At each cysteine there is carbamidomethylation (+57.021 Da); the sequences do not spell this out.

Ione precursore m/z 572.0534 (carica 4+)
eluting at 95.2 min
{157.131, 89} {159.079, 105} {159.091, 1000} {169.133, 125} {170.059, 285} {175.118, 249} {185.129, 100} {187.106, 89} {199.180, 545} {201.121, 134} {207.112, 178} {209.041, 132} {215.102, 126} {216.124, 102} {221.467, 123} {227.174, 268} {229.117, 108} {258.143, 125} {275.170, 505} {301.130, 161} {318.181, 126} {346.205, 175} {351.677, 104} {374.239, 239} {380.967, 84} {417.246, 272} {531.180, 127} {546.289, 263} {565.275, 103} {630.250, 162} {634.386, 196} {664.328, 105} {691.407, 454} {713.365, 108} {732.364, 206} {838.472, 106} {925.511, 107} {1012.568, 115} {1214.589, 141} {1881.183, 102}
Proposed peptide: LLADSGLKLEVADDLWEAAQK - probable
Precursor mass error: -4.6 ppm
Share of listed intensity explained: 48%
Backbone bonds with an ion: 6 of 20
Precursor neutral mass: 2284.184 Da
Order not fixed by the main ion series: A3-L15, Q20-K21
Interpreted peaks: immonium W = 159.091; a2 = 199.180; y2 = 275.170; y4 = 417.246; b2 = 227.174; y5 = 546.289; y6 = 732.364; y3 = 346.205; int(EV-CO) = 201.121; y2-NH3 = 258.143; int(EV) = 229.117; int(LA) = 185.129; int(LA-CO) = 157.131
Probably mixed in: VDDWNASSFGFLVGAK (3+, m/z 571.61): b2 = 215.102; y4 = 374.239; b5 = 630.250; y6 = 634.386; y7 = 691.407; y8 = 838.472; y9 = 925.511

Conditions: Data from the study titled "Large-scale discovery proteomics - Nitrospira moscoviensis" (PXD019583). The analysed material came from Nitrospira moscoviensis. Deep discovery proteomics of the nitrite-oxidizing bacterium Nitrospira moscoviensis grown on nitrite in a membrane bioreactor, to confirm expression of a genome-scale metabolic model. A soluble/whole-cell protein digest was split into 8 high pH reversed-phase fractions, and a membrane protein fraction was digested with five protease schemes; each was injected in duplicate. Sample details: run type: fraction series; strain: M-1; genome: NZ_CP011801.1; material: cells; medium: NOB mineral salts medium with nitrite; setting: membrane bioreactor, steady state; extract: soluble protein fraction, high pH reversed-phase fractionated; fraction: high pH fraction 6. Digestion enzyme: trypsin. Instrument | Q Exactive.